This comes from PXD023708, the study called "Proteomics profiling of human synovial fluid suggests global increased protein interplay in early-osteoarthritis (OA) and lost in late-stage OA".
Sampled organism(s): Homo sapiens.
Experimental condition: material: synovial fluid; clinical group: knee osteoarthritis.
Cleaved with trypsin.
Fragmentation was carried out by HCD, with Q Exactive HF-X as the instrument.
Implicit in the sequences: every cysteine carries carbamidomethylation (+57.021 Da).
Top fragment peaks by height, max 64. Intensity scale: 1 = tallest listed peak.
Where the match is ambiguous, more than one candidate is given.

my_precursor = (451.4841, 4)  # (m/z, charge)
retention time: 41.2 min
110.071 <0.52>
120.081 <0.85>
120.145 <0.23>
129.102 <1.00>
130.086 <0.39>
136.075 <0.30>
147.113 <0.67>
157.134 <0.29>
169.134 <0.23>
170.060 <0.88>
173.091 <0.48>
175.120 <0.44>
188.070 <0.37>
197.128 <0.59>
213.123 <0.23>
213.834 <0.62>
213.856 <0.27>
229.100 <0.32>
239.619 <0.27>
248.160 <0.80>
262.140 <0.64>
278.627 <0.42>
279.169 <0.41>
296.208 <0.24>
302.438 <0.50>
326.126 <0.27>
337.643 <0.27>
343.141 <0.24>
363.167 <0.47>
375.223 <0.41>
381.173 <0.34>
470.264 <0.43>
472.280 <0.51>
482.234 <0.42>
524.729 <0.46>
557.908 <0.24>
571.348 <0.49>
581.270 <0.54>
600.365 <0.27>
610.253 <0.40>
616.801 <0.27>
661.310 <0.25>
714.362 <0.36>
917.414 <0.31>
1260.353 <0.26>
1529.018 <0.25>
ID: KITEVALMGHLSCDTK (99%)
Chemical formula: C76H131N21O25S2 | Monoisotopic mass: 1801.9066 Da | Share of listed intensity explained: 37% | Bond coverage: 8 of 15
What each peak is:
- 129.102: y(1)-18
- 248.160: y(2)
- 147.113: y(1)
- 581.270: y(10)^2
- 110.071: imm(H)
- 472.280: b(4)
- 571.348: b(5)
- 173.091: y(3)-18^2
- 524.729: y(9)^2
- 610.253: y(5)
- 130.086: y(1)-17
- 917.414: y(8)
- 326.126: internal MGH
- 616.801: y(11)^2